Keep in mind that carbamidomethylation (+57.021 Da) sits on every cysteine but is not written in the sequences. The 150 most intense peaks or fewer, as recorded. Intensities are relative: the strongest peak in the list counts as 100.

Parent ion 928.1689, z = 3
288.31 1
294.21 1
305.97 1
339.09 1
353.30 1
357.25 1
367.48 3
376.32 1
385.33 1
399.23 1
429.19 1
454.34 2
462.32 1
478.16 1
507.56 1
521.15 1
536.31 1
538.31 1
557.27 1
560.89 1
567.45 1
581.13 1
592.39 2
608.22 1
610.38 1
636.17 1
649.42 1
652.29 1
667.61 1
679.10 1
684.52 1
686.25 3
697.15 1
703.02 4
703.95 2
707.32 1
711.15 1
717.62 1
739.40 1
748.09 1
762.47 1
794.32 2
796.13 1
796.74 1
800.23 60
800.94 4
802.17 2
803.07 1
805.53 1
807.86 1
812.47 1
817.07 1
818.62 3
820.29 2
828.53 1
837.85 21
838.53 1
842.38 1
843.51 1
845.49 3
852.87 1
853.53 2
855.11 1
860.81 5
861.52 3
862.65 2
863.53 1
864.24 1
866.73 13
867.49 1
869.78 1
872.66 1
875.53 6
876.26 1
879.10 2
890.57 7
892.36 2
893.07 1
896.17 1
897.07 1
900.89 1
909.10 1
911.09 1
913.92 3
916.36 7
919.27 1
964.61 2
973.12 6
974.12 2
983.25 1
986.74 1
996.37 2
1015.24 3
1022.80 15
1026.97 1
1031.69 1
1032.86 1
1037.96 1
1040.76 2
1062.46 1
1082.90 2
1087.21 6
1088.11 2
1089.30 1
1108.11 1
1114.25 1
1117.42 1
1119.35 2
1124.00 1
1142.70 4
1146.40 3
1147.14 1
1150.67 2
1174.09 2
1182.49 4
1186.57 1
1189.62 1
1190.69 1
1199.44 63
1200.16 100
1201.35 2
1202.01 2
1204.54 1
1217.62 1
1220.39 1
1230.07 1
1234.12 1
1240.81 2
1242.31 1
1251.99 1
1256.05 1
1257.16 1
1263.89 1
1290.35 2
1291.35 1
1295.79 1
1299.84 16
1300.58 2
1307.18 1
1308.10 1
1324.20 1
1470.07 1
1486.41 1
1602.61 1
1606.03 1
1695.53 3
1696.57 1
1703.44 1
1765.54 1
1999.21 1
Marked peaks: 818.62 is y7; 973.12 is y17++; 1022.80 is y18++ +V; 1087.21 is y19++ +E; 1199.44 is y21++ +PQ; 800.23 is y21+++; 837.85 is y22+++ +L; 1299.84 is y23++ +S; 890.57 is y24+++ +A; 686.25 is y6-NH3; 866.73 is y23+++ or b16-H2O++
Ranked matches:
  IASLPQEVQDVSLLEKITDKEAAER, very strong
Chemical formula: C120H204N32O43 | Backbone bonds with an ion: 8 of 24 | Protein: Regulation of nuclear pre-mRNA domain-containing protein 1B (RPRD1B, Q9NQG5) | Organism: Homo sapiens | Neutral mass: 2781.485 Da | Order not fixed by the main ion series: P5-Q6, Q9-T18, D19-R25

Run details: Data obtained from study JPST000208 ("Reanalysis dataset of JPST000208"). The sample derives from Homo sapiens. Sample conditions: material: cultured cells; health: colorectal cancer; mixed cell lines: SW480 (non-metastatic) and SW620 (metastatic). The peptides come from proteins digested with trypsin. The data come from LTQ Orbitrap Velos. MS2 resolution: low (0.5 m/z tolerance).